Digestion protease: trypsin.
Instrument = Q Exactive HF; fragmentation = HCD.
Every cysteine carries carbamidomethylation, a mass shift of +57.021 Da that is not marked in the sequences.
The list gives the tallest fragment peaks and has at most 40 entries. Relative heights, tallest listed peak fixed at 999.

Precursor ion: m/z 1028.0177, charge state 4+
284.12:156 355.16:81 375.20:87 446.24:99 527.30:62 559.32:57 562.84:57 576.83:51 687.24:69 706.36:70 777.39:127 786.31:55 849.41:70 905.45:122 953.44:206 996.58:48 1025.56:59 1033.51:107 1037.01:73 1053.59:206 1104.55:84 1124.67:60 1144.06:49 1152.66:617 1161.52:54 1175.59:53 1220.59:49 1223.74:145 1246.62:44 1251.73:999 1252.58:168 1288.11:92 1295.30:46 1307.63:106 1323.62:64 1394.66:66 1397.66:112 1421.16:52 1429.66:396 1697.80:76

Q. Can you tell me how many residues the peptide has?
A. 38 residues long.

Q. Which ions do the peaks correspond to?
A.
375.20: y3 +AER
446.24: y4 +A
559.32: y5 +I
706.36: y6 +M(ox)
777.39: y7 +A
905.45: y8 +Q
1033.51: y9 +Q
1104.55: y10 +A
1175.59: y11 +A
1246.62: y12 +A
1697.80: y16
849.41: y16++
1037.01: y19++ +YLV
1144.06: y21++ +DV
1252.58: y23++ +GC
1288.11: y24++ +A
1323.62: y25++ +A
1429.66: y27++ +PD
953.44: y27+++
996.58: b8
1053.59: b9 +G
527.30: b9++
1152.66: b10 +V
576.83: b10++
1251.73: b11 +V
1220.59: y23-CH4SO++
1397.66: y27-CH4SO++
1421.16: y27-NH3++
1124.67: a10
1223.74: a11
284.12: int(PDA)
355.16: int(PDAA)

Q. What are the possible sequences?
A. IIELIREEGVVPDAAGCDVYLVHQGEAAAQQAM(ox)IAAER, 99%

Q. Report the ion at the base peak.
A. Peak at m/z 1251.73, assigned b11: the first 11 residues (IIELIREEGVV), charge 1+.